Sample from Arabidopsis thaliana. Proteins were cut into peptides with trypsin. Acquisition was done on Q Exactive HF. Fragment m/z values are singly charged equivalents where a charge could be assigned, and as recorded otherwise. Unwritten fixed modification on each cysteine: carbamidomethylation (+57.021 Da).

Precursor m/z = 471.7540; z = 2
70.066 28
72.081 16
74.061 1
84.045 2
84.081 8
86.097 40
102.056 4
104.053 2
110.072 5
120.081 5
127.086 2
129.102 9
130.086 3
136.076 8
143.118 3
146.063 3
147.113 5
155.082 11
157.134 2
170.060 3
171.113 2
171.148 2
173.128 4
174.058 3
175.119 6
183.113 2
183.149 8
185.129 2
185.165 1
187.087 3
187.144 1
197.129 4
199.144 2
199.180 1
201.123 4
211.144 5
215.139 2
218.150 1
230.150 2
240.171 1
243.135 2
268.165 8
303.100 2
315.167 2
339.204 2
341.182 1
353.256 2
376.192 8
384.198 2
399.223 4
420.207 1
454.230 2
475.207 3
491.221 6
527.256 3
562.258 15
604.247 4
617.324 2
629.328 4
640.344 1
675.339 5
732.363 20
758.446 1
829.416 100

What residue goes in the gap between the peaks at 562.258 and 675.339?
The gap is 113.081, which matches leucine or isoleucine (L/I), residue mass 113.084.

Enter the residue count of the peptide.
It has 9 residues.

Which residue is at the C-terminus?
Arginine [R].

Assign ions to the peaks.
70.066 [imm(P)], 86.097 [imm(L/I)], 127.086 [internal PG-28], 143.118 [internal GL-28], 155.082 [internal PG], 157.134 [internal LA-28], 171.113 [internal GL], 175.119 [y1], 183.149 [a2], 185.129 [internal LA], 211.144 [b2], 240.171 [a3], 268.165 [b3], 339.204 [internal PGLA], 376.192 [y3], 454.230 [internal PGLAD], 491.221 [y4], 562.258 [y5], 675.339 [y6], 732.363 [y7], 829.416 [y8]

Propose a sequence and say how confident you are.
LPGLADSNR [0.99]

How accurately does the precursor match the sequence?
Referenced to the computed m/z of 471.7538, the error is +0.4 ppm.

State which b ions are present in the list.
b2 and b3.

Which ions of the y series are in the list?
y1, y3, y4, y5, y6, y7 and y8.

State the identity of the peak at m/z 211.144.
m/z 211.144 is identified as b2, representing the first 2 residues (LP), charge 1+.